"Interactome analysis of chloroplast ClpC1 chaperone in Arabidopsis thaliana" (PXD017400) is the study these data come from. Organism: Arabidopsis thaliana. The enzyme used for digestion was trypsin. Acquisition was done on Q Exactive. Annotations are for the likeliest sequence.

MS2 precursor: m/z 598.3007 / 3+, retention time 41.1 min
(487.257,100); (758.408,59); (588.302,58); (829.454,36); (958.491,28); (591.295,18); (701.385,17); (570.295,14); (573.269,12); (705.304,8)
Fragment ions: 487.257 -> y4, 588.302 -> y5, 701.385 -> y6, 758.408 -> y7, 829.454 -> y8, 958.491 -> y9, 570.295 -> y5-H2O, 573.269 -> b5-H2O, 705.304 -> b6-NH3
Possible peptides:
  SLFNEMLEAGLTPNEK [0.90]
PTMs: none | Calculated monoisotopic mass: 1791.8713 Da | Precursor error: +5.0 ppm | Share of listed intensity explained: 95% | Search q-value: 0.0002 | Organism: Arabidopsis thaliana | Measured neutral mass: 1791.880 Da